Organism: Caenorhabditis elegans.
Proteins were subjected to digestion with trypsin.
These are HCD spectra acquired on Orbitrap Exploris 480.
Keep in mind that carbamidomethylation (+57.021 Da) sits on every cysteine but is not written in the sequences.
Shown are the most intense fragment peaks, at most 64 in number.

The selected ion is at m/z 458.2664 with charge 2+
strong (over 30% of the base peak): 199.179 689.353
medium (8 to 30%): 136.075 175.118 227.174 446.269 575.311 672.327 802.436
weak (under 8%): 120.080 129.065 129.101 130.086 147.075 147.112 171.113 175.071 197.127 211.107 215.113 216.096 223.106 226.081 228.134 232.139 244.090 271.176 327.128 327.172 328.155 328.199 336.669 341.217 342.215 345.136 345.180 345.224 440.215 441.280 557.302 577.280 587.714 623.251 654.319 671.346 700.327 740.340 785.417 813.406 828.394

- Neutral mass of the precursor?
  First m/z − 1.00728, then × 2: 914.518 Da.

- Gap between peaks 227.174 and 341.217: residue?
  The spacing comes out at 114.043. That corresponds to asparagine (N), residue mass 114.043.

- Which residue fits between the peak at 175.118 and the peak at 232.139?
  A gap of 57.021 fits glycine (G), residue mass 57.021.

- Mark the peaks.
  y1 175.12, y2 232.14, y3 345.22, y4 446.27, y5 575.31, y6 689.35, y6^2 345.18, y7 802.44, b2 227.17, b3 341.22, y2-NH3 215.11, y3-NH3 328.20, y5-H2O 557.30, y6-H2O 671.35, y6-NH3 672.33, y6-NH3^2 336.67, y7-NH3 785.42, a2 199.18, internal LG 171.11, internal NE-CO 216.10, internal NE-H2O 226.08, internal LN 228.13, internal NE 244.09, internal NET-H2O 327.13, internal NET 345.14

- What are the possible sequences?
  LLNETLGR
Assignment confidence: 99%

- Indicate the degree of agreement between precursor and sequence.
  Using the theoretical m/z of 458.2665, one obtains an error of -0.3 ppm.

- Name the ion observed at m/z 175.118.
  The peak at m/z 175.118 is assigned to y1, which represents the last residue (R), charge 1+.